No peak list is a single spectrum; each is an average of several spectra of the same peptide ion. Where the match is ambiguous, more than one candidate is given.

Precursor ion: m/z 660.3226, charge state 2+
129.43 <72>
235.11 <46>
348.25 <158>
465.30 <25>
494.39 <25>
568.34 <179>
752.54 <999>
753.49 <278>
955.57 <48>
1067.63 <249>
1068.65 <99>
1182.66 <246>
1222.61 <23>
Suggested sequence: HDLSDPYGFLR (high, 90%)
Mods: none | Chemical formula: C60H86N16O18 | Calculated mass: 1318.6306 Da
Explained peaks:
129.43 <72> (unassigned)
235.11 <46> (b2-18)
348.25 <158> (b3-18)
465.30 <25> (unassigned)
494.39 <25> (unassigned)
568.34 <179> (b5)
752.54 <999> (y6)
753.49 <278> (y6 M+1)
955.57 <48> (unassigned)
1067.63 <249> (y9)
1068.65 <99> (y9 M+1)
1182.66 <246> (y10)
1222.61 <23> (unassigned)

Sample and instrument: The sample under study is from Zea mays. Precursor fragmentation: HCD. Fragment m/z values are accurate only to about 0.5.